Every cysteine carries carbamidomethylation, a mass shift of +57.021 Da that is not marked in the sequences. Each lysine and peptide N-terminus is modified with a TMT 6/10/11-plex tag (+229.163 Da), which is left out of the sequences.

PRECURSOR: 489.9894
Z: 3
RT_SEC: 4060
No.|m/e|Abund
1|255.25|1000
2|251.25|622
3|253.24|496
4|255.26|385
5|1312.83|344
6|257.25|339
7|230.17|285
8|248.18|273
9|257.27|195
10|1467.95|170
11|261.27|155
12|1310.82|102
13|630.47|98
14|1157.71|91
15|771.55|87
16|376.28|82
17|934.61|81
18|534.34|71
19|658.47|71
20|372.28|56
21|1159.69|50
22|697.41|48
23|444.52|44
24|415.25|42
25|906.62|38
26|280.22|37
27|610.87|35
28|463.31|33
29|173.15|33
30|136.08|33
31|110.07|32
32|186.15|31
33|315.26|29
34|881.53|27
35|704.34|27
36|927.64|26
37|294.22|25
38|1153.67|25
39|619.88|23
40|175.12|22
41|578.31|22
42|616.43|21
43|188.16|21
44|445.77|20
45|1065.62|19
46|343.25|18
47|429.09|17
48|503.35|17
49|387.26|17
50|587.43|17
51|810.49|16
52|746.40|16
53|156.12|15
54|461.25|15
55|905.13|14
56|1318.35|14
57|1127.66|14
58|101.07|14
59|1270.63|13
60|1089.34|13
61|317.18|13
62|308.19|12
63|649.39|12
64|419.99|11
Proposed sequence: KALYASK, probability 0.90
PTMs: only the fixed ones | Calculated mass: 1466.9429 Da | Error: +2.3 ppm | Explained intensity: 20% | Bonds covered: 6 of 6
Peak identities: 136.08 [imm(Y)], 230.17 [whole tag], 294.22 [b1 2+], 376.28 [y1], 463.31 [y2], 534.34 [y3], 587.43 [b1], 630.47 [a2], 658.47 [b2], 697.41 [y4], 771.55 [b3], 810.49 [y5], 881.53 [y6], 906.62 [a4], 934.61 [b4], 1467.95 [p]

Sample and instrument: In terms of species, the sample is from Cyprinodon variegatus. The sample: run type: fraction series; material: liver; sex: male; TMT mix: 5 ethinyl estradiol 100 ng/L pools and 5 solvent control (DMSO) pools; time: 7 days exposure. Digestion of the proteins employed trypsin. The experiment used LTQ Orbitrap Elite as its mass spectrometer.